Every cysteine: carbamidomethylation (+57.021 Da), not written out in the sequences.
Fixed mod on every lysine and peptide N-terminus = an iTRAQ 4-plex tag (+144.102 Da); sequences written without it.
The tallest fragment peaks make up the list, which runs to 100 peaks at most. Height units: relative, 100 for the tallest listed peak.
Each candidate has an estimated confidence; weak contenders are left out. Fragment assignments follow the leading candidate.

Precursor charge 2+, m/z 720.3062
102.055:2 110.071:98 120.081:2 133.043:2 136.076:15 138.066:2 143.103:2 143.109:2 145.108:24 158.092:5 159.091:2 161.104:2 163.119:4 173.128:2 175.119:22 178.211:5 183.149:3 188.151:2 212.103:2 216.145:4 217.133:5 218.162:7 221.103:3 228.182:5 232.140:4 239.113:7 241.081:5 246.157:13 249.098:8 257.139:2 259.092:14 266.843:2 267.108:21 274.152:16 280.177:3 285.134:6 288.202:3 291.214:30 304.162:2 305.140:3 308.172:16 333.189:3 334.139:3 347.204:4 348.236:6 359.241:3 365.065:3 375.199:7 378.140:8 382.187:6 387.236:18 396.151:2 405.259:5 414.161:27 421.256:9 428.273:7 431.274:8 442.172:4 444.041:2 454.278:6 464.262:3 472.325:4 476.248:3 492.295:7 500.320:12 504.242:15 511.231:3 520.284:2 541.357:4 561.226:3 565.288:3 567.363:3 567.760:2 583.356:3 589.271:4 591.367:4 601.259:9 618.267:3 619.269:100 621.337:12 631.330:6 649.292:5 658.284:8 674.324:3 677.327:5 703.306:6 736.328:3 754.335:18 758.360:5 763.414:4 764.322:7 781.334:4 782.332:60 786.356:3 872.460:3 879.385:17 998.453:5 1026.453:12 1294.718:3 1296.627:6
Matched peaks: y3 +HEE at 414.161; y4 +F at 561.226; y5 +P at 658.284; b1 +T at 246.157; b2 +E at 375.199; b3 +E at 504.242; b4 +D at 619.269; b5 +Y at 782.332; b6 +P at 879.385; b7 +F at 1026.453; y2-H2O at 259.092; y3-H2O at 396.151; b4-H2O at 601.259; b5-H2O at 764.322; a1 at 218.162; a2 at 347.204; a3 at 476.248; a5 at 754.335; a7 at 998.453; int(HE-CO) at 239.113; int(HE-H2O) at 249.098; int(FH-CO) at 257.139; int(HE) at 267.108; int(FH) at 285.134; int(PFH) at 382.187; int(PFHE) at 511.231; E immonium at 102.055; H immonium at 110.071; F immonium at 120.081; Y immonium at 136.076; intact tag at 145.108
Sequence: TEEDYPFHEE - 0.99
Modifications: only the fixed ones
Formula: C61[13C]3H86N13[15N]O24
Monoisotopic mass: 1438.6010 Da
Share of listed intensity explained: 59%
From protein: Aldo-keto reductase family 1 member B7 (Akr1b7, P21300)
Protein positions: 306-315
Species: Mus musculus
Measured neutral mass: 1438.598 Da
Peptide ends: one end was not made by the enzyme

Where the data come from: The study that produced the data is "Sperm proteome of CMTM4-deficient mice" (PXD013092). Organism: Mus musculus. Conditions of this sample: material: sperm; itraq mix: Cmtm4 knockout and wild type. Protease: trypsin. Note that the instrument was Q Exactive.